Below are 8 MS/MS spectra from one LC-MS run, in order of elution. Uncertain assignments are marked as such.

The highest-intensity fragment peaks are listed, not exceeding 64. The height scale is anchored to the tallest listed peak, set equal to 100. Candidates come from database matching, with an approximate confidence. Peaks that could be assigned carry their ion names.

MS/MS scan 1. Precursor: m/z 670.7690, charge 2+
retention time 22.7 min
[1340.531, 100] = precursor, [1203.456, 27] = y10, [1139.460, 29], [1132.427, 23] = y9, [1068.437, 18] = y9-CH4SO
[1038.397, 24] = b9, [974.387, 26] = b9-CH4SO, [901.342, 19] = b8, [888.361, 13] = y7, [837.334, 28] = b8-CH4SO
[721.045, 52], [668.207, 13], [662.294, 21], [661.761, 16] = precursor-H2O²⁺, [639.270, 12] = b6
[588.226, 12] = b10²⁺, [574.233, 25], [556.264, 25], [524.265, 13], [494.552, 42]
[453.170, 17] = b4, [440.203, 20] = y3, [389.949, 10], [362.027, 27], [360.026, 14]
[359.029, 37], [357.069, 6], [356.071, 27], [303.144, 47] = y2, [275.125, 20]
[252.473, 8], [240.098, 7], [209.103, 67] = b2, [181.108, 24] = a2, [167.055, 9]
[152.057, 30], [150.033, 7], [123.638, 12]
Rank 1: HAEDSVM(ox)DHHF (prob. 90%)
Formula: C56H77N17O20S
Species: Homo sapiens
Observed mass: 1339.523 Da
Order not fixed by the main ion series: E3-D4, S5-V6, M7-D8

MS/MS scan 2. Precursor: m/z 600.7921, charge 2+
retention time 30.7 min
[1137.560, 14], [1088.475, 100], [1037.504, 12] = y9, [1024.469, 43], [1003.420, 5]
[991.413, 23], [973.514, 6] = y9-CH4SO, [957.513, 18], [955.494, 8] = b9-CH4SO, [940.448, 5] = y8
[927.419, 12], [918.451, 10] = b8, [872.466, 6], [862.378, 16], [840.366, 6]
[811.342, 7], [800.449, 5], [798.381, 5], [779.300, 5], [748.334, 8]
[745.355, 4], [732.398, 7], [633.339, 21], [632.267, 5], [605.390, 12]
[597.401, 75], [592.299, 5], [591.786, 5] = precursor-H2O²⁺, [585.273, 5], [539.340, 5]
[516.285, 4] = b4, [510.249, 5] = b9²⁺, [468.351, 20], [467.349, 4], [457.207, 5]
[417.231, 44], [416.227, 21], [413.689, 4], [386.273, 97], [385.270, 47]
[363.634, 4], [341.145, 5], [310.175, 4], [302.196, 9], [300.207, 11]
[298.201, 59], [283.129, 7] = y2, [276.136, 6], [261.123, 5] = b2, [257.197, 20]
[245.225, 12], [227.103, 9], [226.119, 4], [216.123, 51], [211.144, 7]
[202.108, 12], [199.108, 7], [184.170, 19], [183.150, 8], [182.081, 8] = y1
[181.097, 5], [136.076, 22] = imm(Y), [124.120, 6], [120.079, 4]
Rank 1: YPVRPASM(ox)TY (prob. 55%) or another sequence or form (prob. 45%)
Observed mass: 1199.570 Da
Further peaks fit a co-eluting peptide: LPENYQM(ox)KY (2+), giving b2 211.144, y2 310.175, y3 457.207, y4 585.273, y5 748.334, y6 862.378, y7 991.413, y8 1088.475

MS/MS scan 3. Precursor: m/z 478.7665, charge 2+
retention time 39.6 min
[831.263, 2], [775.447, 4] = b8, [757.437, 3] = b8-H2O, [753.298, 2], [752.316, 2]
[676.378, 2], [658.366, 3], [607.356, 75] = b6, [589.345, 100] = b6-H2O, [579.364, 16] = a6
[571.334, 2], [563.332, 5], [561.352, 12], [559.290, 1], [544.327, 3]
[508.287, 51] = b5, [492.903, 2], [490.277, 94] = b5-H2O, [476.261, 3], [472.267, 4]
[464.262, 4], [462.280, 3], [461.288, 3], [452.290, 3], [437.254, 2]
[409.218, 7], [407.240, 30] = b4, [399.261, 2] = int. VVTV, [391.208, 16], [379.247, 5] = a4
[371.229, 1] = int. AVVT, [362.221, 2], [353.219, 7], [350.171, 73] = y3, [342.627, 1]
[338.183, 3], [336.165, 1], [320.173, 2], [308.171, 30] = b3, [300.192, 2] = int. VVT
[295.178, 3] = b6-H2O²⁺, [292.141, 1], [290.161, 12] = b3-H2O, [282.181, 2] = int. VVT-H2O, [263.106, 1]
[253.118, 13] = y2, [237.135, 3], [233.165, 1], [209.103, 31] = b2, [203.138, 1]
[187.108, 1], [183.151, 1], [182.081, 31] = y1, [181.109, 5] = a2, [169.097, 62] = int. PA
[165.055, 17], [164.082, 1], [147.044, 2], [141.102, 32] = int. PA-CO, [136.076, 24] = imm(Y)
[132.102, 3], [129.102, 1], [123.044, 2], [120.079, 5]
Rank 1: HAVVTVPAY (prob. 99%)
Formula: C45H69N11O12
Species: Homo sapiens
Observed mass: 955.518 Da
Order not fixed by the main ion series: H1-A2

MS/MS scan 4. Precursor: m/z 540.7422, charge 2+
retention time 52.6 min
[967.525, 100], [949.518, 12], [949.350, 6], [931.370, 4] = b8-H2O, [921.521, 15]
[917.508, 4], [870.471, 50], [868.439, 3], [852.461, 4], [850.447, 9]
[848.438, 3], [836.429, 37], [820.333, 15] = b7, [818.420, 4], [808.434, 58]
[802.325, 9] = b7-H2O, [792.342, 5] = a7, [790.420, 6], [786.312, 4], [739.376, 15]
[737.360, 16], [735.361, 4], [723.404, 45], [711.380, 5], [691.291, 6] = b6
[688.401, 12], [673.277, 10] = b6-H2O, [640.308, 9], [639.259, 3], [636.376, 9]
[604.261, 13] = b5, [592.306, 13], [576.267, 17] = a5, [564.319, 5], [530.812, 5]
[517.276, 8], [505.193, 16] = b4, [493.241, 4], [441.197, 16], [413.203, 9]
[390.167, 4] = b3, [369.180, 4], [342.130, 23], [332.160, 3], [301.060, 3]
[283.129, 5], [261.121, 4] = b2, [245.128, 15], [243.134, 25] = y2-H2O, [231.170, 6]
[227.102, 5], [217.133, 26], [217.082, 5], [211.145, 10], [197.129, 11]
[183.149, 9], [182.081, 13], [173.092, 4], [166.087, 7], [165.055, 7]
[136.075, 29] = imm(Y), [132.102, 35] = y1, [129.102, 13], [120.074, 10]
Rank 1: YPEDVSEEL (prob. 98%)
Formula: C47H69N9O20
Species: Homo sapiens
Observed mass: 1079.470 Da
Order not fixed by the main ion series: Y1-P2
Further peaks fit a co-eluting peptide: IPFSGKGYVL (2+), giving b2 211.145, y2 231.170, y7 723.404, b8 850.447, y8 870.471, b9 949.518, y9 967.525

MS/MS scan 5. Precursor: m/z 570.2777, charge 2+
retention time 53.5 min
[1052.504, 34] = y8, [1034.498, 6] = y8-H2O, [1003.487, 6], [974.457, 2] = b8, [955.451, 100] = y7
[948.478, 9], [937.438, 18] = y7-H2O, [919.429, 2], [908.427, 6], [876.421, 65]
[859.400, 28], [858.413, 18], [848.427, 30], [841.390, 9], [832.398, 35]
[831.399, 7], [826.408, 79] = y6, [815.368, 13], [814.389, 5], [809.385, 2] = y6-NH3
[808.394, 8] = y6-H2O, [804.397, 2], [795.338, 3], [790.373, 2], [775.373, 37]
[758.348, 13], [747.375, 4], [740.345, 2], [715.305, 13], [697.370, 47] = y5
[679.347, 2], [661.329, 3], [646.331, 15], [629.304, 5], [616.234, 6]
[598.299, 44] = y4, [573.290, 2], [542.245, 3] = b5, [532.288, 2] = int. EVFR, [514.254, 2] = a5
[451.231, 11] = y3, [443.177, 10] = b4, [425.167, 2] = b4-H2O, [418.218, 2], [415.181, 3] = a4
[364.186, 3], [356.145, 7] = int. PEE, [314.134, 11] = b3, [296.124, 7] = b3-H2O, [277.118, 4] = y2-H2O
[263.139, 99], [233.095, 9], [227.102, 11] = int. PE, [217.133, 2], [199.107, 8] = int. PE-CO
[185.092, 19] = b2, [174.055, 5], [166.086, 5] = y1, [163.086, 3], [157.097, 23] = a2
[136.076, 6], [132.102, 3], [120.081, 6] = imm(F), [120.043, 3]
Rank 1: SPEEVFREF (prob. 99%)
Formula: C52H74N12O17
Species: Homo sapiens
Observed mass: 1138.541 Da
Order not fixed by the main ion series: R7-E8

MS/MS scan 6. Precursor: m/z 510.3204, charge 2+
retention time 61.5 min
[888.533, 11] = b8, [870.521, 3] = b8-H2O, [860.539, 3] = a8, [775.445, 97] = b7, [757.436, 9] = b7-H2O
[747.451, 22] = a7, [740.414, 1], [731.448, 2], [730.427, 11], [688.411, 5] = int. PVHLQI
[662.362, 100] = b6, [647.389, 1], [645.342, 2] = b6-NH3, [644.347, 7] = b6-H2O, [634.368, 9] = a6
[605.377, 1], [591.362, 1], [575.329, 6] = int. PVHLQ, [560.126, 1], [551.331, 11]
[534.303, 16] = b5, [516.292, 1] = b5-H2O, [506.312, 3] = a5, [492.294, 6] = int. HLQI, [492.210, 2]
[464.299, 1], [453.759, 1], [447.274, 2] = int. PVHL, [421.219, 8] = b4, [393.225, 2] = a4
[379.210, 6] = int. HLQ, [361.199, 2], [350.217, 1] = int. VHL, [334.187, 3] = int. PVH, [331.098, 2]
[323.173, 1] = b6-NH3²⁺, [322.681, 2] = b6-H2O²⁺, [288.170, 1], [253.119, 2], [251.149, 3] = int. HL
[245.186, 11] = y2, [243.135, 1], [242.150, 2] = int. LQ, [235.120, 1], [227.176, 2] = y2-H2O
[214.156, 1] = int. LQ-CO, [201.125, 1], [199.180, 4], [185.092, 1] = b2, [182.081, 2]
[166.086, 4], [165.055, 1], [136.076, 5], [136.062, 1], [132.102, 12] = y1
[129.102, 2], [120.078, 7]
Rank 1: SPVHLQILL (prob. 99%)
Formula: C48H82N12O12
Species: Homo sapiens
Observed mass: 1018.626 Da
Order not fixed by the main ion series: S1-P2, V3-H4

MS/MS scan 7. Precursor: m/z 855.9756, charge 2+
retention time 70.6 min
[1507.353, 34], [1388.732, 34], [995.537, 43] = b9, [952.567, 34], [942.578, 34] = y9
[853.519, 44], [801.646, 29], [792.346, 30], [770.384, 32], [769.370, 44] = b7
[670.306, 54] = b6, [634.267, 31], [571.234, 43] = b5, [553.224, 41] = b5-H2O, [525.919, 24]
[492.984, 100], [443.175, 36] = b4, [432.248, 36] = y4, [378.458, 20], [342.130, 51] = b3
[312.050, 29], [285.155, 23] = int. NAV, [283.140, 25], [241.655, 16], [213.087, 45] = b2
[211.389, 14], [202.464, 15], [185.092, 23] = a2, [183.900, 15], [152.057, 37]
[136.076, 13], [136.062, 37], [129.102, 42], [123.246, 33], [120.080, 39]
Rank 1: DPETQVVLINAVKDVA (prob. 99%)
Formula: C75H127N19O26
Species: Homo sapiens
Observed mass: 1709.937 Da
Order not fixed by the main ion series: D1-P2, N10-V12, K13-A16

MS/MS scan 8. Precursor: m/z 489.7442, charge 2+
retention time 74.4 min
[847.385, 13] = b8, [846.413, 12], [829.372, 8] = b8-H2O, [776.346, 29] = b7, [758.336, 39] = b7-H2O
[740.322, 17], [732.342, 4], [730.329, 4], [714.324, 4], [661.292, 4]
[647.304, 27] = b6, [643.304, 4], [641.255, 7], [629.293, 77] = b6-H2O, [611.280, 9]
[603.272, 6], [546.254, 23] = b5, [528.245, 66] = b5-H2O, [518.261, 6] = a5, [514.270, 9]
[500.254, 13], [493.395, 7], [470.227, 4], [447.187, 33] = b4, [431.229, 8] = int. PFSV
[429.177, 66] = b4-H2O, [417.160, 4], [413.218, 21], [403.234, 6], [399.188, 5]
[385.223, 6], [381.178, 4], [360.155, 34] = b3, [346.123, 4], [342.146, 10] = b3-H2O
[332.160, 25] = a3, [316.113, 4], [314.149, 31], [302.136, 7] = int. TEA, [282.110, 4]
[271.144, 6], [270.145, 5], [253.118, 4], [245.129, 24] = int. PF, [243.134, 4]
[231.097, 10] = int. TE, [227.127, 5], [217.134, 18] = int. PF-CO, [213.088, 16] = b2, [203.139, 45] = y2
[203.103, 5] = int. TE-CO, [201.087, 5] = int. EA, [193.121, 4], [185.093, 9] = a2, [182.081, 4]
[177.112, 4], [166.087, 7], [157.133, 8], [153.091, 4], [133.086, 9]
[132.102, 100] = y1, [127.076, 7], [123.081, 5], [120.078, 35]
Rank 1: DPFSVTEAL (prob. 99%)
Formula: C44H67N9O16
Species: Homo sapiens
Observed mass: 977.474 Da
Order not fixed by the main ion series: D1-P2

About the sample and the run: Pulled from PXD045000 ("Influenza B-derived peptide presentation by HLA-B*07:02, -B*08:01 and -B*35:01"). Material from Homo sapiens was analysed. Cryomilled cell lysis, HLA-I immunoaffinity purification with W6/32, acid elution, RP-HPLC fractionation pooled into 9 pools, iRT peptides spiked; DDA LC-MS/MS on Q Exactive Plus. The sample: strain: C1R.B*35:01; material: B-lymphoblastoid cells; genotype: transfected with HLA-B*35:01; treatment: uninfected; extract: HLA class I peptides immunopurified with W6/32 antibody; fraction: pool 5. Protease digestion: not performed.